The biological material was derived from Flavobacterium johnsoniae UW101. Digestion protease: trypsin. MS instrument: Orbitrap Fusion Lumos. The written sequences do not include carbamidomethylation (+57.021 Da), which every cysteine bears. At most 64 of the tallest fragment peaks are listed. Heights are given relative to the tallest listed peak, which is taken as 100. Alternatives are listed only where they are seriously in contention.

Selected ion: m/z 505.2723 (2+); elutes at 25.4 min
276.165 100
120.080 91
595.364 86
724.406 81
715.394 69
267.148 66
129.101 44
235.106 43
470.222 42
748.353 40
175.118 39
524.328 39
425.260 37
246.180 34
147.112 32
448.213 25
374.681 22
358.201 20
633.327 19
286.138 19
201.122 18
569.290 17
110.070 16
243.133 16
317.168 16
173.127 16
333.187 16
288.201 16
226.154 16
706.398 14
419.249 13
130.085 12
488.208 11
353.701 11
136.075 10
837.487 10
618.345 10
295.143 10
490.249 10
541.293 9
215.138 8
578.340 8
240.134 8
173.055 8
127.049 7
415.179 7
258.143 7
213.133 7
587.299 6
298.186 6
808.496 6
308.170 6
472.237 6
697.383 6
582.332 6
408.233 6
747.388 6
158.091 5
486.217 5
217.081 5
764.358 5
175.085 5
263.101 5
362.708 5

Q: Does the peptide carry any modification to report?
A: No, there is none to report.

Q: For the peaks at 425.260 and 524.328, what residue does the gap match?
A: Between the peaks lies a gap of 99.068, matching valine (V), for which the residue mass is 99.068.

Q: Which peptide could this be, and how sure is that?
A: GDLEAVHLR - 99%

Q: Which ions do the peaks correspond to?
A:
175.118	y1
288.201	y2
425.260	y3
524.328	y4
595.364	y5
298.186	y5++
724.406	y6
362.708	y6++
837.487	y7
419.249	y7++
173.055	b2
286.138	b3
415.179	b4
486.217	b5
158.091	y1-NH3
408.233	y3-NH3
578.340	y5-NH3
706.398	y6-H2O
353.701	y6-H2O++
258.143	a3
308.170	internal AVH
110.070	H immonium

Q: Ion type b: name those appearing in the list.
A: b2, b3, b4 and b5.

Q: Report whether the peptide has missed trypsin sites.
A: No missed cleavages.

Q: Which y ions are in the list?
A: y1, y2, y3, y4, y5, y6 and y7.

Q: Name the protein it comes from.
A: Uncharacterized protein (Fjoh_3583, A5FDW6), residues 190 to 198.